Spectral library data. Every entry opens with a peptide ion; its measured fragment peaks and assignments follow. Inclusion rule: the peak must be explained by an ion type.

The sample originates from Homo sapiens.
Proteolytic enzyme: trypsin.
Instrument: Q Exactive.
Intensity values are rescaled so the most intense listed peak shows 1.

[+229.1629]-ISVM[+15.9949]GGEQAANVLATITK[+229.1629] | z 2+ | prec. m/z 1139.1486
> 230.17 : 1.000 (intact tag)
> 501.36 : 0.315 (a3)
> 376.28 : 0.301 (y1)
> 430.29 : 0.273 (b2)
> 343.26 : 0.272 (b1)
> 477.32 : 0.259 (y2)
> 315.26 : 0.231 (a1)
> 1239.66 : 0.178 (b11-CH4SO)
> 529.36 : 0.170 (b3)
> 855.48 : 0.141 (b7-CH4SO)
> 691.46 : 0.129 (y4)
> 762.49 : 0.125 (y5)
> 983.54 : 0.114 (b8-CH4SO)
> 612.39 : 0.105 (b4-CH4SO)
> 1054.58 : 0.089 (b9-CH4SO)
> 726.44 : 0.087 (b6-CH4SO)
> 590.41 : 0.081 (y3)
> 402.29 : 0.076 (a2)
> 875.58 : 0.064 (y6)
> 412.28 : 0.058 (b2-H2O)
> 676.39 : 0.057 (b4)
> 669.42 : 0.056 (b5-CH4SO)
> 1125.61 : 0.052 (b10-CH4SO)
> 919.48 : 0.050 (b7)
> 1107.15 : 0.050 (prec-CH4SO^2)
> 1088.69 : 0.038 (y8)
> 974.64 : 0.034 (y7)
> 285.16 : 0.034 (int ANV)
Probability correct: 0.99

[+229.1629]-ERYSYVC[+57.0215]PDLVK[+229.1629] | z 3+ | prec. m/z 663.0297
> 136.08 : 1.000 (immonium Y)
> 230.17 : 0.518 (intact tag)
> 376.28 : 0.277 (y1)
> 133.04 : 0.221 (immonium C(cam))
> 1399.65 : 0.204 (b9)
> 900.48 : 0.203 (a5)
> 911.45 : 0.132 (b5-NH3)
> 475.34 : 0.126 (y2)
> 588.43 : 0.122 (y3)
> 800.51 : 0.088 (y5)
> 594.29 : 0.073 (b7^2)
> 703.46 : 0.071 (y4)
> 748.38 : 0.070 (b4-NH3)
> 373.12 : 0.064 (int C[+57.0215]PD)
> 928.47 : 0.063 (b5)
> 765.41 : 0.048 (b4)
> 661.34 : 0.046 (b3-NH3)
> 326.17 : 0.045 (int PDL)
Probability correct: 0.99

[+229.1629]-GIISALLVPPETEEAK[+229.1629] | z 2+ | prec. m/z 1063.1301
> 1129.60 : 1.000 (y8)
> 784.51 : 0.845 (b6)
> 897.60 : 0.837 (b7)
> 230.17 : 0.625 (intact tag)
> 671.43 : 0.509 (b5)
> 400.28 : 0.390 (b2)
> 513.36 : 0.309 (b3)
> 600.39 : 0.303 (b4)
> 376.28 : 0.280 (y1)
> 372.28 : 0.247 (a2)
> 447.31 : 0.215 (y2)
> 287.19 : 0.208 (b1)
> 653.42 : 0.112 (b5-H2O)
> 1032.54 : 0.081 (y7)
> 806.44 : 0.073 (y5)
> 576.35 : 0.070 (y3)
Probability correct: 0.99

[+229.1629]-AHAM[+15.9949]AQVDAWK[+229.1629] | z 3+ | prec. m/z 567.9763
> 656.34 : 1.000 (b4)
> 509.30 : 0.952 (b3)
> 438.27 : 0.901 (b2)
> 376.28 : 0.530 (y1)
> 727.38 : 0.358 (b5)
> 748.42 : 0.340 (y4)
> 592.34 : 0.337 (b4-CH4SO)
> 230.17 : 0.337 (intact tag)
> 633.39 : 0.325 (y3)
> 562.36 : 0.308 (y2)
> 410.27 : 0.249 (a2)
> 791.44 : 0.171 (b6-CH4SO)
> 301.21 : 0.168 (b1)
> 110.07 : 0.162 (immonium H)
> 847.49 : 0.147 (y5)
> 855.44 : 0.139 (b6)
> 663.38 : 0.136 (b5-CH4SO)
> 159.09 : 0.116 (immonium W)
> 481.31 : 0.114 (a3)
> 101.07 : 0.091 (immonium Q)
> 827.44 : 0.074 (a6)
> 545.33 : 0.057 (y2-NH3)
> 273.21 : 0.053 (a1)
> 1005.53 : 0.048 (b8-CH4SO)
> 219.08 : 0.043 (int AM[+15.9949])
> 200.10 : 0.041 (int AQ)
> 699.38 : 0.039 (a5)
> 535.27 : 0.033 (b8^2)
> 958.52 : 0.031 (y6-NH3)
> 191.08 : 0.024 (int AM[+15.9949]-CO)
> 730.41 : 0.022 (y4-H2O)
Probability correct: 0.99

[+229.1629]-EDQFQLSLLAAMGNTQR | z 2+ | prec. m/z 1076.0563
> 474.24 : 1.000 (b2)
> 230.17 : 0.751 (intact tag)
> 602.30 : 0.448 (b3)
> 877.42 : 0.363 (b5)
> 175.12 : 0.334 (y1)
> 331.22 : 0.317 (a1)
> 359.21 : 0.284 (b1)
> 749.37 : 0.244 (b4)
> 721.37 : 0.244 (a4)
> 574.30 : 0.230 (a3)
> 120.08 : 0.215 (immonium F)
> 849.43 : 0.129 (a5)
> 1161.60 : 0.129 (y11)
> 244.09 : 0.128 (int DQ)
> 286.15 : 0.115 (y2-NH3)
> 1059.53 : 0.113 (b7-H2O)
> 1274.69 : 0.112 (y12)
> 276.13 : 0.108 (int QF)
> 848.40 : 0.092 (y8)
> 990.50 : 0.081 (b6)
> 404.20 : 0.073 (int QFQ)
> 760.34 : 0.070 (y7-NH3)
> 298.21 : 0.069 (int LLA)
> 203.08 : 0.064 (int AM)
> 404.23 : 0.064 (y3)
> 389.22 : 0.063 (int FQL)
> 303.18 : 0.062 (y2)
> 230.11 : 0.059 (int TQ)
Probability correct: 0.99

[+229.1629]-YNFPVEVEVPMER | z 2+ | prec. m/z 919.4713
> 230.17 : 1.000 (intact tag)
> 507.28 : 0.759 (b2)
> 626.35 : 0.645 (a3)
> 175.12 : 0.636 (y1)
> 1184.60 : 0.552 (y10)
> 631.32 : 0.497 (y5)
> 654.35 : 0.484 (b3)
> 393.23 : 0.432 (b1)
> 532.25 : 0.343 (y4)
> 979.51 : 0.280 (b6)
> 365.24 : 0.280 (a1)
> 515.23 : 0.271 (y4-NH3)
> 1207.63 : 0.227 (b8)
> 479.28 : 0.226 (a2)
> 859.43 : 0.201 (y7)
> 326.17 : 0.187 (int PVE)
> 1445.71 : 0.172 (y12)
> 1331.67 : 0.156 (y11)
> 554.28 : 0.141 (int PVEVE)
> 850.47 : 0.134 (b5)
> 201.11 : 0.116 (int PM-CO)
> 197.13 : 0.110 (int PV)
> 229.10 : 0.103 (int PM)
> 490.25 : 0.095 (b2-NH3)
> 1078.58 : 0.094 (b7)
> 287.13 : 0.058 (y2-NH3)
> 358.14 : 0.058 (int PME)
> 425.24 : 0.048 (int PVEV)
> 418.18 : 0.046 (y3-NH3)
> 988.48 : 0.044 (y8)
> 229.12 : 0.044 (int VE)
> 653.35 : 0.039 (int PVEVEV)
> 201.12 : 0.038 (int VE-CO)
> 1087.53 : 0.033 (y9)
> 751.39 : 0.033 (b4)
> 614.29 : 0.033 (y5-NH3)
> 1179.62 : 0.029 (a8)
> 304.16 : 0.024 (y2)
Probability correct: 0.99